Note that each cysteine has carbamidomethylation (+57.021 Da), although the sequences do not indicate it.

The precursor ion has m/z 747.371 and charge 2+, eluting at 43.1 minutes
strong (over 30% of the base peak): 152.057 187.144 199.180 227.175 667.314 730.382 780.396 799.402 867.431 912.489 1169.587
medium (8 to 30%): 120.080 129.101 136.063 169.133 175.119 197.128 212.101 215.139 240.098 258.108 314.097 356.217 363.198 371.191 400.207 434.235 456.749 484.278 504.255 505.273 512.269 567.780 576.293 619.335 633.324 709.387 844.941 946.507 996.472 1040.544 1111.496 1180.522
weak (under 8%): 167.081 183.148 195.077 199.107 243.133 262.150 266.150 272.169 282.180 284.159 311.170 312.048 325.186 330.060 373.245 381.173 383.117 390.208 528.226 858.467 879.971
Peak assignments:
| m/z | ion |
|---|---|
| 175.119 | y1 +R |
| 262.150 | y2 +S |
| 363.198 | y3 +T |
| 434.235 | y4 +A |
| 505.273 | y5 +A |
| 633.324 | y6 +Q |
| 730.382 | y7 +P |
| 227.175 | b2 +II |
| 356.217 | b3 +E |
| 484.278 | b4 +Q |
| 799.402 | y8-H3PO4 |
| 400.207 | y8-H3PO4++ |
| 912.489 | y9-H3PO4 |
| 456.749 | y9-H3PO4++ |
| 1040.544 | y10-H3PO4 |
| 1169.587 | y11-H3PO4 |
| 199.180 | a2 |
| 215.139 | internal-IE-CO |
| 240.098 | internal-EQ-H2O |
| 243.133 | internal-IE |
| 258.108 | internal-EQ |
| 371.191 | internal-IEQ |
Best match: IIEQLS(ph)PQAATSR
How sure: very strong
Mods: phosphorylation on S6 | Bonds covered: 10 of 12 | Protein match: DNA excision repair protein ERCC-6 (ERCC6, Q03468) | Observed mass: 1492.727 Da

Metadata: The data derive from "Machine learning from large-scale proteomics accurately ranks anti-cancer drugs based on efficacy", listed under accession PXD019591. Species: Homo sapiens. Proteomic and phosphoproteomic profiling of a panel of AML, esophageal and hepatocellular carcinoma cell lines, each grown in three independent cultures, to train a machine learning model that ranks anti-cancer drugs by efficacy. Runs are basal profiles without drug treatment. Recorded for this sample: material: cancer cell line. The proteins underwent trypsin digestion. What were the spectra measured on? Q Exactive Plus.